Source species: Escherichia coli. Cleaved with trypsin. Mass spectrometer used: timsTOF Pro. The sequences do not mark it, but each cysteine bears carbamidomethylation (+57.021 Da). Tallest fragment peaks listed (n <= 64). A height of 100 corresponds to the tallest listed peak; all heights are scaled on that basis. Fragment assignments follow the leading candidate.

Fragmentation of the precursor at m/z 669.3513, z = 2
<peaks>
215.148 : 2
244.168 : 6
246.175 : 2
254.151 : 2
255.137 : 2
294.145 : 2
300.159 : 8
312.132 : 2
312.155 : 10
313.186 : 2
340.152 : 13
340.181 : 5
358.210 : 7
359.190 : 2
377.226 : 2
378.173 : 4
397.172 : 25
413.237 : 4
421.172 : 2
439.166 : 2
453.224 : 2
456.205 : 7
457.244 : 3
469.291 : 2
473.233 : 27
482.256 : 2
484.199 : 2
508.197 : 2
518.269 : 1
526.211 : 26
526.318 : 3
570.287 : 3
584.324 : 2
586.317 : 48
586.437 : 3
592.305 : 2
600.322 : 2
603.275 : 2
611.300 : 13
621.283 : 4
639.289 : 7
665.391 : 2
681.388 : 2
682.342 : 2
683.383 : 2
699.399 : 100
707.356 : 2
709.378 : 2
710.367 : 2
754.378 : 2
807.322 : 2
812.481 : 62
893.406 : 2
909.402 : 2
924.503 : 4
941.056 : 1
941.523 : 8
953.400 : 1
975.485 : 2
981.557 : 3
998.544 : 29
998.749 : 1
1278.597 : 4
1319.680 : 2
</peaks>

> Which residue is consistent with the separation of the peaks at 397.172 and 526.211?
Gap of 129.039 observed, consistent with residue mass 129.043 for glutamate (E).

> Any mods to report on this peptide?
Yes; cyclisation to pyroglutamate on the N-terminus.

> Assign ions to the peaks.
| m/z | ion |
|---|---|
| 699.399 | y6 |
| 812.481 | y7 |
| 586.317 | y5 |
| 998.544 | y9 |
| 473.233 | y4 |
| 526.211 | b5 |
| 397.172 | b4 |
| 340.152 | b3 |
| 611.300 | a6 |
| 312.155 | a3 |
| 941.523 | y8 |
| 639.289 | b6 |
| 358.210 | y3 |
| 456.205 | y4-NH3 |
| 244.168 | y2 |
| 924.503 | y8-NH3 |
| 621.283 | b6-H2O |
| 413.237 | IGEI internal |
| 508.197 | b5-H2O |
| 681.388 | y6-H2O |

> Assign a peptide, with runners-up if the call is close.
(-17.03)-QDIGEILIDNPK, probability 0.99

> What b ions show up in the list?
b3, b4, b5 and b6.